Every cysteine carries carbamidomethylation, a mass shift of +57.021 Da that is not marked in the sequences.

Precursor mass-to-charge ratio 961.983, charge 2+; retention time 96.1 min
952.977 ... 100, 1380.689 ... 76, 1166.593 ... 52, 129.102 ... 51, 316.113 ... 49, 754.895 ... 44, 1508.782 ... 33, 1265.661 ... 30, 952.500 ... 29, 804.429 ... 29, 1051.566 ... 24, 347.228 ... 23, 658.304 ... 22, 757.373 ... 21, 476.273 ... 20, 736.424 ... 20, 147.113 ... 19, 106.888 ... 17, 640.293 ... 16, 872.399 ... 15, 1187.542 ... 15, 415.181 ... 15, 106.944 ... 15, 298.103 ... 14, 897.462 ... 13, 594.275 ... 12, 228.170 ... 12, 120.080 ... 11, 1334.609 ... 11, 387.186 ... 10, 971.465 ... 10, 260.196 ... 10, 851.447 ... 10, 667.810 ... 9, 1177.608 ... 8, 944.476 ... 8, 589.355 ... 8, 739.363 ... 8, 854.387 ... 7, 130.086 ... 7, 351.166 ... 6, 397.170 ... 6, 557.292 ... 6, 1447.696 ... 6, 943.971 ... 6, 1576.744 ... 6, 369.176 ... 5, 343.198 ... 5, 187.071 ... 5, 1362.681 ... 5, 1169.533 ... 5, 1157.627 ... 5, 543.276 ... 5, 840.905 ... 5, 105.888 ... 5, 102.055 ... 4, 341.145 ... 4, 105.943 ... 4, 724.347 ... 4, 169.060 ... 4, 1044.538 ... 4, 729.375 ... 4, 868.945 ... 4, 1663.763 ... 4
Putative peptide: EGEVKDVDVTDFIESLK
P(correct): 99%
PTMs: none
Calculated monoisotopic mass: 1921.9521 Da
Explained intensity: 90%
Backbone bonds with an ion: 16 of 16
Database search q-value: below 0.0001
Measured neutral mass: 1921.951 Da
Order not shown by the fragments: none
Peaks accounted for: {"a1": 102.055, "Imm-F": 120.080, "y1-H2O": 129.102, "y1-NH3": 130.086, "y1": 147.113, "b2-H2O": 169.060, "b2": 187.071, "internal-VK": 228.170, "y2": 260.196, "b3-H2O": 298.103, "b3": 316.113, "internal-VKD": 343.198, "y3": 347.228, "a4": 387.186, "b4-H2O": 397.170, "b4": 415.181, "y4": 476.273, "b5": 543.276, "y5": 589.355, "b11++": 594.275, "b6-H2O": 640.293, "b6": 658.304, "b12++": 667.810, "b13++": 724.347, "a7": 729.375, "y6": 736.424, "b7-H2O": 739.363, "y13++": 754.895, "b7": 757.373, "y14++": 804.429, "y7": 851.447, "b8-H2O": 854.387, "y15++": 868.945, "b8": 872.399, "y16++": 897.462, "y8": 952.500, "p-H2O++": 952.977, "b9": 971.465, "y9": 1051.566, "y10": 1166.593, "b11-H2O": 1169.533, "b11": 1187.542, "y11": 1265.661, "b12": 1334.609, "y12-H2O": 1362.681, "y12": 1380.689, "b13": 1447.696, "y13": 1508.782, "b14": 1576.744, "b15": 1663.763}

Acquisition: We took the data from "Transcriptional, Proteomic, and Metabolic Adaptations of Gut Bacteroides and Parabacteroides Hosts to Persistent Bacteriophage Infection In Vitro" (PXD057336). The enzyme used for digestion was trypsin. For these measurements the instrument was Orbitrap Exploris 480 and fragmentation was done by HCD.